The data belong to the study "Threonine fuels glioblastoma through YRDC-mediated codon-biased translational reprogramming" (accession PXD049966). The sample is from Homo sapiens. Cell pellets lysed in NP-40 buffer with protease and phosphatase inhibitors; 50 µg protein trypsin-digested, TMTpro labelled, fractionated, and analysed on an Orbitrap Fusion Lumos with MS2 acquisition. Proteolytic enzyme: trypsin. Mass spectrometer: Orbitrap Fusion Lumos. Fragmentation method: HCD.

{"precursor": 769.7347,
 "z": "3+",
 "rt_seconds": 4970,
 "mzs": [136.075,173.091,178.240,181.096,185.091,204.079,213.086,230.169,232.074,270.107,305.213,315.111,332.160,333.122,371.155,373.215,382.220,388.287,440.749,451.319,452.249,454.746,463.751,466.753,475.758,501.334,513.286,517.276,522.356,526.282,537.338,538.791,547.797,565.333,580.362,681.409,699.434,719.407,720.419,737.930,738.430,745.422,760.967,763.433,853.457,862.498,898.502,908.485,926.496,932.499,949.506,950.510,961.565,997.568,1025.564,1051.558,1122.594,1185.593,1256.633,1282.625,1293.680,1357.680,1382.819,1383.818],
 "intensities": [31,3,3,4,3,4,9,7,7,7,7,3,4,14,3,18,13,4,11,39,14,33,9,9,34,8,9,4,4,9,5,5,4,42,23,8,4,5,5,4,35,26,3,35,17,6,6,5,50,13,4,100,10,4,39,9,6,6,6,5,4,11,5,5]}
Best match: (tmtpro)-M(ox)LPTYVC(cam)ATPDGTEK(tmtpro), probability 99%
Mods: a TMTpro tag on the N-terminus, oxidation on M1, carbamidomethylation on C7 and a TMTpro tag on K15
Precursor mass error: +1.7 ppm
Cleavages seen: 13 of 14
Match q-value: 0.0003
Observed mass: 2306.182 Da
Assignments: 950.510 (y6+), 926.496 (b5+), 565.333 (b2+), 1025.564 (b6+), 451.319 (y1+), 763.433 (b4+), 738.430 (y4+), 475.758 (y6++), 136.075 (imm. Y), 745.422 (b4-H2O+), 580.362 (y2+), 853.457 (y5+), 452.249 (b1+), 333.122 (internal-C(cam)AT), 932.499 (y6-H2O+), 1357.680 (b9+), 961.565 (b6-CH4SO+), 526.282 (y7++), 213.086 (internal-PD), 1051.558 (y7+), 466.753 (y6-H2O++), 501.334 (b2-CH4SO+), 681.409 (y3+), 305.213 (intact tag), 232.074 (internal-C(cam)A), 270.107 (internal-PDG), 862.498 (b5-CH4SO+), 1185.593 (b7+), 1256.633 (b8+), 898.502 (a5+), 1122.594 (y8+), 720.419 (y4-H2O+), 908.485 (b5-H2O+), 1282.625 (y9+), 537.338 (a2+), 699.434 (b4-CH4SO+), 204.079 (internal-C(cam)A-CO), 517.276 (y7-H2O++), 1293.680 (b9-CH4SO+), 997.568 (a6+), 185.091 (internal-PD-CO), 315.111 (internal-C(cam)AT-H2O), 173.091 (internal-AT), 371.155 (internal-TPDG)